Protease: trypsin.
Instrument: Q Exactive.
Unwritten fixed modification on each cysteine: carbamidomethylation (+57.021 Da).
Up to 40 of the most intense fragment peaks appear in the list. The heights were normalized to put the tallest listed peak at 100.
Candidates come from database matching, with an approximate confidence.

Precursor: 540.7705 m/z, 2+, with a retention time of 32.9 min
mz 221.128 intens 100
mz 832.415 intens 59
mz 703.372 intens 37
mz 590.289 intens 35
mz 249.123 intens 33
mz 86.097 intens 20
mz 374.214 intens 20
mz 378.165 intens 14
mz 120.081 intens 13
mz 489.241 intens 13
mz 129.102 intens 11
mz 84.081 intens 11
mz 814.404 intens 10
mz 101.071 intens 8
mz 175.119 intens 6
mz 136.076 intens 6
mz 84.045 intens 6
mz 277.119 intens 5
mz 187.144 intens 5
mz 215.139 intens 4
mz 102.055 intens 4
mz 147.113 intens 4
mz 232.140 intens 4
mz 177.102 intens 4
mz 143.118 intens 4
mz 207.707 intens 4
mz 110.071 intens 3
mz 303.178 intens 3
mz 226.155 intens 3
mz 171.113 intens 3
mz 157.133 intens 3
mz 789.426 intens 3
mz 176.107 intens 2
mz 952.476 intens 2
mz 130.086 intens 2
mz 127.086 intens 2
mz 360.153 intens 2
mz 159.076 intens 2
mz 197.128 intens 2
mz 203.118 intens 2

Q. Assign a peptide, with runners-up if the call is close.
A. TFELTDAAGR
Assignment confidence: 99%

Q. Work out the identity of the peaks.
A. 221.128 (a_2) | 832.415 (y_8) | 703.372 (y_7) | 590.289 (y_6) | 249.123 (b_2) | 86.097 (immonium L/I) | 374.214 (y_4) | 378.165 (b_3) | 120.081 (immonium F) | 489.241 (y_5) | 814.404 (y_8-H2O) | 175.119 (y_1) | 84.045 (immonium E-H2O) | 277.119 (int FE) | 187.144 (int LT-CO) | 215.139 (int LT) | 102.055 (immonium E) | 232.140 (y_2) | 303.178 (y_3) | 360.153 (b_3-H2O) | 197.128 (int LT-H2O)